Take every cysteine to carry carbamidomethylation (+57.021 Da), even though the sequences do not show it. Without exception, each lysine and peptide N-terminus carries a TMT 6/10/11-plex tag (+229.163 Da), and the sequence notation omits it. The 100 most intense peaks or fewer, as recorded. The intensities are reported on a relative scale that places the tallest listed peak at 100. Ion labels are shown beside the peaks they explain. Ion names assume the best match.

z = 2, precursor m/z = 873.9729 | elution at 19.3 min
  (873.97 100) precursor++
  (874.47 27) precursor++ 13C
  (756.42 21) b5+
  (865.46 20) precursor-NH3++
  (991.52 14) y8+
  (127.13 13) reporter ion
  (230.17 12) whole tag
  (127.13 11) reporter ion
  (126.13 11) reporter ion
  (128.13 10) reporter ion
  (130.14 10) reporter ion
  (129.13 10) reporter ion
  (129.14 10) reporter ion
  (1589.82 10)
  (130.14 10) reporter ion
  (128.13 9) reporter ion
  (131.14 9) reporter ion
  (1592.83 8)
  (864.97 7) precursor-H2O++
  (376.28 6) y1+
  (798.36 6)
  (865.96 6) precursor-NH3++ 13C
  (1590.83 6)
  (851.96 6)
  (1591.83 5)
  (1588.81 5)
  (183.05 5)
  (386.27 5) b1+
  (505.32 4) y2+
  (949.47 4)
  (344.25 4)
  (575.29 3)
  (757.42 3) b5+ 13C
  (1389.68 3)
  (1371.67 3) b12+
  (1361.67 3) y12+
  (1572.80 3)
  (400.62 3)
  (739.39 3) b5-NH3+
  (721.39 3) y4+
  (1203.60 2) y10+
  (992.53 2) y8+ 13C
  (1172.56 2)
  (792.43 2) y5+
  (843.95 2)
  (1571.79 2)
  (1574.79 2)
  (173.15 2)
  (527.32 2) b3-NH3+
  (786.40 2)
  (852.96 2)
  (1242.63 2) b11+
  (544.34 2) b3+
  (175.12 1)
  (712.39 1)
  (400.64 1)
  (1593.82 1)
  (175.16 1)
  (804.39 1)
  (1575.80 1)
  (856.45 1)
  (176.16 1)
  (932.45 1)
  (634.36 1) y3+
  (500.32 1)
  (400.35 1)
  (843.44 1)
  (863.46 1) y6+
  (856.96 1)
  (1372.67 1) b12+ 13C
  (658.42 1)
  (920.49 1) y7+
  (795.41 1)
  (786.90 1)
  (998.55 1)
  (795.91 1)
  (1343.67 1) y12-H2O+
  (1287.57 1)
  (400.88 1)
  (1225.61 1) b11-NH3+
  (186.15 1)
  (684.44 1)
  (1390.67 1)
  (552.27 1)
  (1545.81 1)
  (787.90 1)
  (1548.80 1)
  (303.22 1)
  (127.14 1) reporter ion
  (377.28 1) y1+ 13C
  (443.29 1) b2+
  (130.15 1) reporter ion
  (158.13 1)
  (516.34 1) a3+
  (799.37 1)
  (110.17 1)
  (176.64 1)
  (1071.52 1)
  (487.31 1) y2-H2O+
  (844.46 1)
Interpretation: RGTPDAGAASEEK - very strong
Mods: only the fixed ones
Formula: C67[13C]8H125N19[15N]2O26
Calculated monoisotopic mass: 1745.9314 Da
Precursor error: -0.1 ppm
Explained intensity: 77%
Bond coverage: 11 of 12
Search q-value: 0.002
Observed mass: 1745.931 Da

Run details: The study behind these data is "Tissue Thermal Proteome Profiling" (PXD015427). The material is from Rattus norvegicus. Proteolytic enzyme: trypsin. Acquisition: HCD on Q Exactive.